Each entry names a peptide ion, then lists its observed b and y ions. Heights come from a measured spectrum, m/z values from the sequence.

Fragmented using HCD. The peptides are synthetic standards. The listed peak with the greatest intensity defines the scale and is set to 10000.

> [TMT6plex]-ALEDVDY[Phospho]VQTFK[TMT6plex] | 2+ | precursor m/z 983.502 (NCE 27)
301.207 4800 (b1)
376.276 7900 (y1)
414.291 4099 (b2)
523.344 3401 (y2)
543.334 5098 (b3)
624.392 3301 (y3)
658.361 10000 (b4)
752.450 3000 (y4)
757.429 2700 (b5)
851.519 1300 (y5)
872.456 7300 (b6)
1094.548 4299 (y6)
1115.486 1801 (b7)
1209.575 1600 (y7)
1214.554 1899 (b8)
1308.644 2700 (y8)
1342.613 1000 (b9)
1423.671 1500 (y9)
1443.661 800 (b10)
1590.729 700 (b11)
1665.797 900 (y11)

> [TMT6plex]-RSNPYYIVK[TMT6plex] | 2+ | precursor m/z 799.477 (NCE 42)
342.703 400 (b4^2)
376.276 10000 (y1)
386.271 3201 (b1)
424.235 700 (b5^2)
473.303 800 (b2)
475.344 3899 (y2)
505.766 1000 (b6^2)
587.346 2600 (b3)
588.428 2700 (y3)
751.492 1500 (y4)
847.462 1200 (b5)
914.555 600 (y5)
1010.526 1400 (b6)
1011.608 2100 (y6)
1123.610 800 (b7)
1212.683 500 (y8)
1222.678 900 (b8)

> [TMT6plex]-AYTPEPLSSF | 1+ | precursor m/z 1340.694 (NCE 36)
166.086 300 (y1)
253.118 300 (y2)
301.207 7598 (b1)
340.150 400 (y3)
453.234 100 (y4)
464.271 10000 (b2)
550.287 1899 (y5)
565.318 8198 (b3)
662.371 300 (b4)
776.383 200 (y7)
791.414 3401 (b5)
888.466 500 (b6)
1001.551 300 (b7)
1088.583 100 (b8)

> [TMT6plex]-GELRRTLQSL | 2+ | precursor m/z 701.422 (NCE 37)
132.102 1200 (y1)
219.134 1500 (y2)
287.192 1400 (b1)
347.193 1000 (y3)
416.234 7300 (b2)
421.264 4900 (b5^2)
437.267 1400 (y7^2)
493.809 6401 (y8^2)
528.330 1899 (b7^2)
529.318 2000 (b3)
592.359 4900 (b8^2)
635.875 10000 (b9^2)
685.419 2700 (b4)
717.425 2900 (y6)
986.611 2200 (y8)
1115.653 1300 (y9)

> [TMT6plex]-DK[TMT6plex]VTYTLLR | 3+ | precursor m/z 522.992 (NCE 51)
175.119 10000 (y1)
288.203 900 (y2)
345.197 4099 (b1)
351.731 2200 (b2^2)
401.265 2700 (b3^2)
451.789 5098 (b4^2)
502.335 900 (y4)
533.321 1300 (b5^2)
583.845 300 (b6^2)
665.398 700 (y5)
702.455 600 (b2)
766.446 800 (y6)
801.523 300 (b3)
865.514 700 (y7)
1065.635 600 (b5)

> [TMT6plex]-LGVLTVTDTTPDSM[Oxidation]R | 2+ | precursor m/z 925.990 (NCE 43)
175.119 4819 (y1)
343.254 4939 (b1)
400.276 10000 (b2)
409.186 723 (y3)
499.344 7710 (b3)
612.428 4338 (b4)
713.476 3494 (b5)
812.544 1205 (b6)
913.592 482 (b7)
1028.619 1445 (b8)
1129.667 361 (b9)
1230.714 241 (b10)

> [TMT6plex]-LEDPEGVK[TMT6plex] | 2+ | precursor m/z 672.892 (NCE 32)
343.254 700 (b1)
376.276 1200 (y1)
472.297 1100 (b2)
475.344 300 (y2)
532.366 1400 (y3)
587.324 9102 (b3)
661.408 300 (y4)
758.461 10000 (y5)
813.419 800 (b5)
870.441 400 (b6)
873.488 900 (y6)
969.509 600 (b7)
1002.531 1000 (y7)

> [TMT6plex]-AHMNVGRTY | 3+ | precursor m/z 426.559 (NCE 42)
182.081 700 (y1)
219.637 1500 (b2^2)
283.129 1000 (y2)
285.157 200 (b3^2)
301.207 10000 (b1)
342.178 600 (b4^2)
438.266 9399 (b2)
496.251 2300 (y4)
569.307 400 (b3)
595.320 1500 (y5)
683.350 300 (b4)
709.363 1801 (y6)
840.403 400 (y7)

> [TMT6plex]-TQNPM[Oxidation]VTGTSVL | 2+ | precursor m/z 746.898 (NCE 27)
231.170 1605 (y2)
318.202 494 (y3)
573.319 5678 (b3)
577.319 1852 (y6)
817.408 4198 (b5)
916.476 10000 (b6)
920.476 617 (y9)
1017.524 3210 (b7)
1074.545 1111 (b8)
1175.593 1852 (b9)
1262.625 1358 (b10)

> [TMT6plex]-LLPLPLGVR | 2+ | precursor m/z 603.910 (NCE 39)
175.119 4199 (y1)
271.176 100 (y5^2)
274.187 200 (y2)
331.209 400 (y3)
343.254 10000 (b1)
376.245 100 (y7^2)
444.293 200 (y4)
456.338 8301 (b2)
541.346 1600 (y5)
553.391 700 (b3)
654.430 400 (y6)
666.475 5801 (b4)
751.482 9502 (y7)
864.567 3799 (y8)
876.612 700 (b6)
933.633 1100 (b7)
1032.702 600 (b8)

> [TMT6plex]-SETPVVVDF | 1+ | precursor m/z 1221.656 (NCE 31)
281.113 200 (y2)
317.202 1200 (b1)
446.245 5098 (b2)
547.292 8398 (b3)
644.345 600 (b4)
675.371 800 (y6)
743.414 10000 (b5)
842.482 9702 (b6)
941.551 3999 (b7)
1056.578 5200 (b8)

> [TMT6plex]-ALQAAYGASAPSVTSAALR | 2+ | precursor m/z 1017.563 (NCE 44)
175.119 3799 (y1)
288.203 400 (y2)
301.207 10000 (b1)
359.240 500 (y3)
414.291 5498 (b2)
430.277 600 (y4)
517.309 600 (y5)
542.350 7300 (b3)
613.387 4299 (b4)
618.357 400 (y6)
684.424 3799 (b5)
717.425 300 (y7)
804.457 100 (y8)
847.488 1100 (b6)
901.510 1100 (y9)
904.509 1200 (b7)
972.547 400 (y10)
975.546 800 (b8)
1059.579 400 (y11)
1062.578 700 (b9)
1130.616 300 (y12)
1133.615 300 (b10)
1187.638 700 (y13)
1350.701 500 (y14)
1421.738 400 (y15)
1492.775 400 (y16)
1620.834 100 (y17)
1733.918 100 (y18)